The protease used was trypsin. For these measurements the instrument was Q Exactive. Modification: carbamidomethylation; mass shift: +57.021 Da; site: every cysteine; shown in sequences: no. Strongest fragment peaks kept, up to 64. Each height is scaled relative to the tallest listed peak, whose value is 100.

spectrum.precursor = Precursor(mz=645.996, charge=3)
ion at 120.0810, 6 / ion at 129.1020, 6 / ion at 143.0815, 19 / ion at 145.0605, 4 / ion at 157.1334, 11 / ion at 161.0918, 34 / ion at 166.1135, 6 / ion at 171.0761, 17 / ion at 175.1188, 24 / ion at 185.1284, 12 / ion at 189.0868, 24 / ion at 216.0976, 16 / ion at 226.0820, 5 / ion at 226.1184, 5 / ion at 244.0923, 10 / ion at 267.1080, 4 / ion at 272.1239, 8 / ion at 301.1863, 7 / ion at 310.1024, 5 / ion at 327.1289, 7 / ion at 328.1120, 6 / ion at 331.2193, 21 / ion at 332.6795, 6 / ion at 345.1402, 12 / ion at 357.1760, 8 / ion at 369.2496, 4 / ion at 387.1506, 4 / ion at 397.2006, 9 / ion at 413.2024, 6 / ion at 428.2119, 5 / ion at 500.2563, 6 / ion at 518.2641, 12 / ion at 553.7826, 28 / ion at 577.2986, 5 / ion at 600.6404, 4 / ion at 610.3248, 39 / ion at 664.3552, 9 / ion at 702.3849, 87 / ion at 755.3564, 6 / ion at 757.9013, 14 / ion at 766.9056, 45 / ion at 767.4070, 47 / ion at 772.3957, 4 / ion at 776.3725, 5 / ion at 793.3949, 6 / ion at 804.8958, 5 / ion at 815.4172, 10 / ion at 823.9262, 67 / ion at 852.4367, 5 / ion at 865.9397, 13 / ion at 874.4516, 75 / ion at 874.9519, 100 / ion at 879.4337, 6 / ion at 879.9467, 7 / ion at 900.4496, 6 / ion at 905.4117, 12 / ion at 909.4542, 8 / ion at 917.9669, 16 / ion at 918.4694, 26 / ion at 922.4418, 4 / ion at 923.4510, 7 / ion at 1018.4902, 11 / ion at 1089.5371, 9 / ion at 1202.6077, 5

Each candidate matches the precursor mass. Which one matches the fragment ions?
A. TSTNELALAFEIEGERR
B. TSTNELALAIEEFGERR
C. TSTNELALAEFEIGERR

Pick B, TSTNELALAIEEFGERR. How many b and y ions match? 12 for A, 17 for B and 12 for C.

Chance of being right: 99%
Ions assigned:
m/z 175.12: y1
m/z 331.22: y2
m/z 166.11: y2(2+)
m/z 664.36: y5
m/z 332.68: y5(2+)
m/z 793.39: y6
m/z 397.20: y6(2+)
m/z 922.44: y7
m/z 518.26: y8(2+)
m/z 553.78: y9(2+)
m/z 610.32: y10(2+)
m/z 702.38: y12(2+)
m/z 766.91: y13(2+)
m/z 823.93: y14(2+)
m/z 874.45: y15(2+)
m/z 917.97: y16(2+)
m/z 189.09: b2
m/z 500.26: y4-NH3
m/z 776.37: y6-NH3
m/z 905.41: y7-NH3
m/z 1018.49: y8-NH3
m/z 1089.54: y9-NH3
m/z 1202.61: y10-NH3
m/z 757.90: y13-H2O(2+)
m/z 815.42: y14-NH3(2+)
m/z 865.94: y15-NH3(2+)
m/z 909.45: y16-NH3(2+)
m/z 171.08: b2-H2O
m/z 272.12: b3-H2O
m/z 387.15: b4-NH3
m/z 161.09: a2
m/z 157.13: LA-CO internal
m/z 185.13: LA internal
m/z 216.10: TN internal
m/z 226.08: NE-H2O internal
m/z 244.09: NE internal
m/z 327.13: TNE-H2O internal
m/z 345.14: TNE internal
m/z 357.18: NEL internal
m/z 369.25: LALA internal
m/z 428.21: NELA internal
m/z 120.08: imm. F
m/z 767.41: y13(2+) 13C
m/z 874.95: y15(2+) 13C
m/z 918.47: y16(2+) 13C